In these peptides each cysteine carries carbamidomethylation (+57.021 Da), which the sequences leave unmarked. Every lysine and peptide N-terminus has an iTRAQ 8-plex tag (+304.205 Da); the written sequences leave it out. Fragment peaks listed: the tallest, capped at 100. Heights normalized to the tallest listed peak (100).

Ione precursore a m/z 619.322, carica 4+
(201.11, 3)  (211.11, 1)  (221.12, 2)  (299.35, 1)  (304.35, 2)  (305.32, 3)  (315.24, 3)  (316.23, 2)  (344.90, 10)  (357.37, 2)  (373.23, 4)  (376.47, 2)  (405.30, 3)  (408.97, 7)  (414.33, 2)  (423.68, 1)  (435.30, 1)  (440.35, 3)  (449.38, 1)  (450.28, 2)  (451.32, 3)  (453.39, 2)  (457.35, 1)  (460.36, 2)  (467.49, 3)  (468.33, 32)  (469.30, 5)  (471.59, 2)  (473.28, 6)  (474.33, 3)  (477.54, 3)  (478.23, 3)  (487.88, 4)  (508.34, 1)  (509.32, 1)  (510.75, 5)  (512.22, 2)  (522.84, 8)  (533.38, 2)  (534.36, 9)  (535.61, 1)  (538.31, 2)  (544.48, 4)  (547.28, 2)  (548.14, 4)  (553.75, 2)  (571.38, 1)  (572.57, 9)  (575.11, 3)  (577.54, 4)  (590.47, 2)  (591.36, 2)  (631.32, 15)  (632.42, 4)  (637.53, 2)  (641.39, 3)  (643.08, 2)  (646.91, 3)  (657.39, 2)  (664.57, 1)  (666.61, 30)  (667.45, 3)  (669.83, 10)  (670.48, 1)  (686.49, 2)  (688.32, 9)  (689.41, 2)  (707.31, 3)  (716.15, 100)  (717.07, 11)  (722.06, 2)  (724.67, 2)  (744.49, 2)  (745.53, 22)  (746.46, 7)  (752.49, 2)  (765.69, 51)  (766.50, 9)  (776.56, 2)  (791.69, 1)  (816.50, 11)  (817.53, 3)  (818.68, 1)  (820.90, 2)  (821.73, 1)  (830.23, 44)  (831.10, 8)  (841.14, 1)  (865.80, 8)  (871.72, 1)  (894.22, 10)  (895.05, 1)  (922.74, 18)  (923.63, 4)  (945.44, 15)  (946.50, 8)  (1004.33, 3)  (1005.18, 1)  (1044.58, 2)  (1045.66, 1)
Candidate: YYGGAEVVDEIELLCQRR (firm, 99%)
Bonds covered: 8 of 17
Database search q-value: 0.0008
Measured neutral mass: 2473.259 Da
Order taken from the database: D9-R18
Fragment ions:
344.90 b(3)(2+)
440.35 a(1)
468.33 b(1)
469.30 b(1) 13C
522.84 b(7)(2+)
572.57 b(8)(2+)
631.32 b(2)
632.42 b(2) 13C
666.61 y(10)(2+)
669.83 y(17)(3+)
688.32 b(3)
689.41 b(3) 13C
716.15 y(11)(2+)
745.53 b(4)
746.46 b(4) 13C
765.69 y(12)(2+)
816.50 b(5)
817.53 b(5) 13C
830.23 y(13)(2+)
894.22 y(15)(2+)
922.74 y(16)(2+)
945.44 b(6)
946.50 b(6) 13C
1044.58 b(7)
1045.66 b(7) 13C

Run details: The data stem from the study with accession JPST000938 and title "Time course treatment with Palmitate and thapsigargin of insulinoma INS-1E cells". Source organism: Rattus rattus. The sample: material: INS-1E insulinoma cells; strain: INS-1E. Protease for the digest: trypsin. How were the spectra acquired? On LTQ Orbitrap Velos, using CID. The fragment scans are low resolution (about ±0.5 m/z).